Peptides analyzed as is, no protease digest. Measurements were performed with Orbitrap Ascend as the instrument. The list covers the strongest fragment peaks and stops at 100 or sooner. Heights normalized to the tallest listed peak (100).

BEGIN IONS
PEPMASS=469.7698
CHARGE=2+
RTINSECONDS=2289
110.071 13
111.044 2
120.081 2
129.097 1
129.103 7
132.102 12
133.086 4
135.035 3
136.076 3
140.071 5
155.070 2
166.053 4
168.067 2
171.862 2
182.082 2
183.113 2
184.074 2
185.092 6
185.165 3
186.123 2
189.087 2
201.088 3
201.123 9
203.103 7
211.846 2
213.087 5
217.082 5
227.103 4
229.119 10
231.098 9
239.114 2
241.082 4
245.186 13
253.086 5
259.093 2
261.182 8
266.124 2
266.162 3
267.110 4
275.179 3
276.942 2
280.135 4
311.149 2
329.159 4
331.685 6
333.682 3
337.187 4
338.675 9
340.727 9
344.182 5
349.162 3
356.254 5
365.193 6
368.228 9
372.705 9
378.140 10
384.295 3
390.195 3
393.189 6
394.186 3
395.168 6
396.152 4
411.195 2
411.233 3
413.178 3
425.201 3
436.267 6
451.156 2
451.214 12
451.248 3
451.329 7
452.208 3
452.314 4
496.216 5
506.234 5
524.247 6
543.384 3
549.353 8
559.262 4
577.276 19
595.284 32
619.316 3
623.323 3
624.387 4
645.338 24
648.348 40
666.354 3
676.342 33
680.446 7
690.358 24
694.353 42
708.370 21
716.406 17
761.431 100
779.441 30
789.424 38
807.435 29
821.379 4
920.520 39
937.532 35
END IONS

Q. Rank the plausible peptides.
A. EEHKAVIL
Match probability: 99%

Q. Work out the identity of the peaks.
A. {"y1 +L": 132.102, "y2 +I": 245.186, "y5 +KAV": 543.384, "y6 +H": 680.446, "y6(2+)": 340.727, "b2 +EE": 259.093, "b3 +H": 396.152, "b4 +K": 524.247, "b5 +A": 595.284, "b6 +V": 694.353, "b7 +I": 807.435, "b2-18": 241.082, "b3-18": 378.140, "b4-18": 506.234, "b5-18": 577.276, "b6-18": 676.342, "b6-18(2+)": 338.675, "b7-18": 789.424, "a2": 231.098, "a6": 666.354, "a7": 779.441, "int. HKAV": 436.267, "Imm-H": 110.071}

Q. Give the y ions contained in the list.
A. y1, y2, y5 and y6.

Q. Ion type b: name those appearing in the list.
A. b2, b3, b4, b5, b6 and b7.